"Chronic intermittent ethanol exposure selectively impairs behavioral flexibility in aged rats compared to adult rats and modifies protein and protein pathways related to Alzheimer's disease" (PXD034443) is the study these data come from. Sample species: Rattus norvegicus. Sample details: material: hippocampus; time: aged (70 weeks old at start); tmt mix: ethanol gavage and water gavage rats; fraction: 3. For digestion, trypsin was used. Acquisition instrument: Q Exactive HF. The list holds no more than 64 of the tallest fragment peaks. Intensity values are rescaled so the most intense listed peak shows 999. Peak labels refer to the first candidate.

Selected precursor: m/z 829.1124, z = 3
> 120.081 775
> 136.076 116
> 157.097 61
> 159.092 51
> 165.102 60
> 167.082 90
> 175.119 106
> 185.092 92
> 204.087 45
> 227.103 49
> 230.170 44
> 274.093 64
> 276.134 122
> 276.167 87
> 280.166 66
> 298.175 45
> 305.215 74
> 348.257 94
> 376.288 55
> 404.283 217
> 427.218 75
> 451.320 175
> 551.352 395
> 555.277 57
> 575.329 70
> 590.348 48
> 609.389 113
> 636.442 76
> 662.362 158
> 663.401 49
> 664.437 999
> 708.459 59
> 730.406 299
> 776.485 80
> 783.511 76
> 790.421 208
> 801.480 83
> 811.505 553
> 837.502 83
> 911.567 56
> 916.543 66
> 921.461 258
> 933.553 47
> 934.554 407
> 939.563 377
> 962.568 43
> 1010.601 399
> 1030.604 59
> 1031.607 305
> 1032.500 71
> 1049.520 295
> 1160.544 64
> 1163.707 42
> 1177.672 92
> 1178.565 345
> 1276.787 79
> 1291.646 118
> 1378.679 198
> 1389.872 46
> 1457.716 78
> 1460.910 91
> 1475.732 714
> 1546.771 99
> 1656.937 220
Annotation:
ion	m/z
y1	175.119
y2	276.167
y4	575.329
y5	662.362
y6	790.421
y7	921.461
y8	1049.520
y9	1178.565
y10	1291.646
y11	1378.679
y12	1475.732
y13	1546.771
b1	404.283
b2	551.352
b3	664.437
b4	811.505
b5	939.563
b6	1010.601
y8-NH3	1032.500
y9-H2O	1160.544
y12-H2O	1457.716
a1	376.288
a3	636.442
a4	783.511
a5	911.567
internal-PS-CO	157.097
internal-PS-H2O	167.082
internal-PS	185.092
internal-FQ	276.134
internal-PSL-H2O	280.166
internal-PSL	298.175
internal-PSLE	427.218
internal-PSLEQ	555.277
imm. F	120.081
imm. W	159.092
tag ion	305.215
Rank 1: (+304.21)-VFLFQAPSLEQMQSWITR (confidence 99%)
Mods: a TMTpro tag on the N-terminus
Precursor error: -0.2 ppm
Share of listed intensity explained: 72%
Neutral mass: 2484.315 Da